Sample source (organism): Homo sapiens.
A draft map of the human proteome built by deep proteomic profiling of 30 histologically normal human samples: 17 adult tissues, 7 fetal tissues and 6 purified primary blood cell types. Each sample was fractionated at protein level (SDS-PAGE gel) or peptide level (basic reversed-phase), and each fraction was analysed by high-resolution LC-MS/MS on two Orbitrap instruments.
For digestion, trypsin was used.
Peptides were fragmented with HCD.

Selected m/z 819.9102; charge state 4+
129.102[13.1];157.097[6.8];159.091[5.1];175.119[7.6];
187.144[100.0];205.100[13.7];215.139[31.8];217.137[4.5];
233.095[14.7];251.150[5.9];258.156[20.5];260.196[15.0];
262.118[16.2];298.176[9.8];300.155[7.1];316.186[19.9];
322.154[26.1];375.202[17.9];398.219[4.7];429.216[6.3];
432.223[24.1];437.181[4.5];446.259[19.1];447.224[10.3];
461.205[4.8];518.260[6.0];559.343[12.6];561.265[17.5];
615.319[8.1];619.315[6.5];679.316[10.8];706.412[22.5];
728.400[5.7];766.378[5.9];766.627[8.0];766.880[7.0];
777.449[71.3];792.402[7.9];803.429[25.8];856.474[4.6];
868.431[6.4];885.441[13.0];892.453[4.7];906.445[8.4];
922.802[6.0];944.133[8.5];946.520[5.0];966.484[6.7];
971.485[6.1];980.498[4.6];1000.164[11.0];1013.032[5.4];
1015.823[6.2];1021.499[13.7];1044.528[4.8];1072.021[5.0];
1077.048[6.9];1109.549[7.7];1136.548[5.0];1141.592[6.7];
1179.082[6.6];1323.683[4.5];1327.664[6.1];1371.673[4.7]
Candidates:
- TITMLDEQKEQLNRIEEGLDQINKDM[Oxidation]R - 0.90
PTMs: oxidation on M26
Elemental formula: C135H230N40O50S2
Mass error: -0.3 ppm
Explained intensity: 46%
Bond coverage: 12 of 26
Source protein: Synaptosomal-associated protein 23 (SNAP23, O00161)
Position in protein: 41-67
Organism: Homo sapiens
Measured neutral mass: 3275.612 Da
Order not fixed by the main ion series: T1-I2, D6-E10, L12-D20, N23-K24
Ions assigned:
129.102[13.1] unknown;157.097[6.8] unknown;159.091[5.1] unknown;175.119[7.6] y1;
187.144[100.0] a2;205.100[13.7] unknown;215.139[31.8] b2;217.137[4.5] unknown;
233.095[14.7] unknown;251.150[5.9] unknown;258.156[20.5] y2-CH4SO;260.196[15.0] unknown;
262.118[16.2] unknown;298.176[9.8] b3-H2O;300.155[7.1] int(EGL);316.186[19.9] b3;
322.154[26.1] y2;375.202[17.9] unknown;398.219[4.7] unknown;429.216[6.3] b4-H2O;
432.223[24.1] unknown;437.181[4.5] y3;446.259[19.1] unknown;447.224[10.3] b4;
461.205[4.8] int(TMLD);518.260[6.0] unknown;559.343[12.6] unknown;561.265[17.5] unknown;
615.319[8.1] y5-CH4SO;619.315[6.5] unknown;679.316[10.8] y5;706.412[22.5] unknown;
728.400[5.7] y6-CH4SO;766.378[5.9] y25++++;766.627[8.0] y25++++ isotope;766.880[7.0] y25++++ 2nd isotope;
777.449[71.3] unknown;792.402[7.9] y6;803.429[25.8] unknown;856.474[4.6] unknown;
868.431[6.4] unknown;885.441[13.0] unknown;892.453[4.7] unknown;906.445[8.4] y22+++;
922.802[6.0] unknown;944.133[8.5] y23+++;946.520[5.0] unknown;966.484[6.7] unknown;
971.485[6.1] y16-H2O++;980.498[4.6] y16++;1000.164[11.0] unknown;1013.032[5.4] unknown;
1015.823[6.2] unknown;1021.499[13.7] y25+++;1044.528[4.8] y17++;1072.021[5.0] unknown;
1077.048[6.9] unknown;1109.549[7.7] unknown;1136.548[5.0] unknown;1141.592[6.7] y10-CH4SO;
1179.082[6.6] b20++;1323.683[4.5] unknown;1327.664[6.1] unknown;1371.673[4.7] unknown